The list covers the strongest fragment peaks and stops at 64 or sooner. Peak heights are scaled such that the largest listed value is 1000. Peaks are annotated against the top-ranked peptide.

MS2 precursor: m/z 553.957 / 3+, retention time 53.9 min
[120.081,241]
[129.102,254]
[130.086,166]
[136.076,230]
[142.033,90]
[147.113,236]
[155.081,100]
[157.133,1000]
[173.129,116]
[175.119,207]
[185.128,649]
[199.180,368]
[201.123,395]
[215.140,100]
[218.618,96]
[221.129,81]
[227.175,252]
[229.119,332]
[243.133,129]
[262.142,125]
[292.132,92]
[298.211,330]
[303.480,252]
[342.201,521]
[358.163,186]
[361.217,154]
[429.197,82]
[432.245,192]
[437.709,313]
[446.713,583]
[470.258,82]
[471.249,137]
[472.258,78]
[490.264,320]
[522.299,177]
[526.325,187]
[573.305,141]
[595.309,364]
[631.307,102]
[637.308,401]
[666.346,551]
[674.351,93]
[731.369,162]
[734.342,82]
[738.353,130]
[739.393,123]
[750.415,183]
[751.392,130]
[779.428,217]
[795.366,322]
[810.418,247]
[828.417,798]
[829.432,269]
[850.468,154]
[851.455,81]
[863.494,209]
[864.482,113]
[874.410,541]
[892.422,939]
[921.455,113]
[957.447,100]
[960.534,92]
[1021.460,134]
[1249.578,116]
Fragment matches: 175.119 y1, 361.217 y3, 490.264 y4, 637.308 y5, 738.353 y6, 795.366 y7, 892.422 y8, 446.713 y8++, 1021.460 y9, 1249.578 y11, 185.128 b2, 298.211 b3, 526.325 b5, 472.258 y4-H2O, 674.351 y6-CH4SO, 731.369 y7-CH4SO, 828.417 y8-CH4SO, 874.410 y8-H2O, 437.709 y8-H2O++, 157.133 a2, 155.081 int PG, 199.180 int IL-CO, 201.123 int LD-CO, 215.140 int LE-CO, 227.175 int IL, 229.119 int LD, 243.133 int LE, 342.201 int LLD, 358.163 int DLE
Assignment: AILLDLEPGTM(ox)ESVR (confidence 0.99)
Formula: C71H122N18O25S | Calculated monoisotopic mass: 1658.8549 Da | Bond coverage: 12 of 14 | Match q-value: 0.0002 | Protein match: Tubulin beta-3 chain (betaTub60D, P08841) | Location: 69-83 | Taxon: Drosophila melanogaster | Neutral mass: 1658.849 Da | Order not shown by the fragments: A1-I2, S13-V14

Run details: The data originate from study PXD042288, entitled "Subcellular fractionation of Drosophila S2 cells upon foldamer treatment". The sample originates from Drosophila melanogaster. Conditions of this sample: material: cultured cells; medium: Schneider's Drosophila medium; time: 48 h. The peptides result from digestion with trypsin. The measurements used Q Exactive HF as the mass spectrometer and HCD for fragmentation.